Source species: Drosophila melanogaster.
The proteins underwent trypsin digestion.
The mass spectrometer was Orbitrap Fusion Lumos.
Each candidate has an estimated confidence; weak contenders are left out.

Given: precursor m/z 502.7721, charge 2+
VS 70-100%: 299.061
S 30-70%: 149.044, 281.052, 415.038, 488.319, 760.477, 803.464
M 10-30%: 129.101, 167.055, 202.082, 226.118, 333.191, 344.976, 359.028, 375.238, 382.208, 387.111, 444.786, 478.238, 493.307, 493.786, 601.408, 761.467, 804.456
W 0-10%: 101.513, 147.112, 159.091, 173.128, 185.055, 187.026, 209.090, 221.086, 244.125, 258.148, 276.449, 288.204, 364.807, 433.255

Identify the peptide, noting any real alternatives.
- SNSDILSLR	confident

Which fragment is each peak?
803.46 (y7) | 488.32 (y4) | 601.41 (y5) | 375.24 (y3) | 202.08 (b2) | 387.11 (b4-NH3) | 288.20 (y2) | 185.06 (b2-NH3)

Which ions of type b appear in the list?
b2.

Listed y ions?
y2, y3, y4, y5 and y7.

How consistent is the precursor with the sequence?
The calculated m/z equals 502.7722; accordingly, the error equals -0.2 ppm.

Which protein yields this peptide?
LD14127p (Polr1E, Q9VE94), residues 358 to 366.